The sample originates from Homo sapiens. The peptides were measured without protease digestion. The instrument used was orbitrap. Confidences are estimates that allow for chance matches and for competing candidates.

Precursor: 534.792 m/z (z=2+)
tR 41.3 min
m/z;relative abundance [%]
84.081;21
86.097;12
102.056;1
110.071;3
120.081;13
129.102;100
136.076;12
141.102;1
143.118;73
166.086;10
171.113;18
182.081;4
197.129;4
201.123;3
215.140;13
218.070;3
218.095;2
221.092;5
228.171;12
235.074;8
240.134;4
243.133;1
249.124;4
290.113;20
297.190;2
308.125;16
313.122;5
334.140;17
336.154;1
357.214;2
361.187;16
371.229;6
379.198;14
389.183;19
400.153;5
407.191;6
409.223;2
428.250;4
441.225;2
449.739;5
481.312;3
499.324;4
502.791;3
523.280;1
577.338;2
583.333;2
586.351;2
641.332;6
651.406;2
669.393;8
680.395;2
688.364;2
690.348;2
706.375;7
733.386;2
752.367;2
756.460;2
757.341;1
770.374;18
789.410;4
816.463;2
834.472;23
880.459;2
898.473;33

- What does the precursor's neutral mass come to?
  M = (m/z − 1.00728) × 2 = 1067.569 Da.

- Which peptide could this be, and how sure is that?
  AVKEKISM(+15.99)F, 99%

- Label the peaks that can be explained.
  immonium K-NH3 (84.081), immonium L/I (86.097), immonium E (102.056), immonium F (120.081), a2 (143.118), y1 (166.086), b2 (171.113), y2-CH4SO (249.124), y2 (313.122), y3-CH4SO (336.154), int. VKE (357.214), int. EKI (371.229), y3 (400.153), b4 (428.250), y7-NH3++ (441.225), y7++ (449.739), int. KEKI (499.324), precursor-CH4SO++ (502.791), y5-CH4SO (577.338), y5 (641.332), y6-CH4SO (706.375), y6-H2O (752.367), b7 (756.460), y6 (770.374), y7-CH4SO (834.472), y7-H2O (880.459), y7 (898.473)

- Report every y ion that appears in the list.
  y1, y2, y3, y5, y6 and y7.

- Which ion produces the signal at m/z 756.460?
  At m/z 756.460: b7, corresponding to the first 7 residues (AVKEKIS), charge 1+.